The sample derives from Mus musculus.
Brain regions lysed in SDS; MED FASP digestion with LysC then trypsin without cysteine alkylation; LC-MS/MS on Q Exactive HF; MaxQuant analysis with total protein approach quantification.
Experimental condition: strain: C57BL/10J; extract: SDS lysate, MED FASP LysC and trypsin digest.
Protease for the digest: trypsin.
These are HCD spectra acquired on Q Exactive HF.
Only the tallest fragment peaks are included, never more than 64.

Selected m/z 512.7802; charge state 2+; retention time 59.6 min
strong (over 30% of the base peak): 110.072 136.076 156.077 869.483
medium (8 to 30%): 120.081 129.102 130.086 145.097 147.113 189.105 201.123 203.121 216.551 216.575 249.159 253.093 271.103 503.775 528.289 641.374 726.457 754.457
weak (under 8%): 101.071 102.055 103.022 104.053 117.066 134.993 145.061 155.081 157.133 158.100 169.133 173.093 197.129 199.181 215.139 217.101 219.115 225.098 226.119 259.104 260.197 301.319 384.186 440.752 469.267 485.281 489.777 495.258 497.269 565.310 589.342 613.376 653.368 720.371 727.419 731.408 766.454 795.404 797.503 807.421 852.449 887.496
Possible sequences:
- SGNLRILDH [firm]
Backbone bonds with an ion: 8 of 8
Species: Mus musculus
Termini: one end was not made by the enzyme
Stretches of unproven order: none
Matched peaks:
- y(1), 156.077
- b(8), 869.483
- immonium H, 110.072
- y(2), 271.103
- p-H2O++, 503.775
- b(7), 754.457
- b(5), 528.289
- y(2)-H2O, 253.093
- b(6), 641.374
- a(7), 726.457
- b(2), 145.061
- y(8)++, 469.267
- b(3), 259.104
- y(3), 384.186
- a(6), 613.376
- y(7)++, 440.752
- a(2), 117.066
- b(8)-NH3, 852.449
- y(4), 497.269
- y(5), 653.368
- y(6), 766.454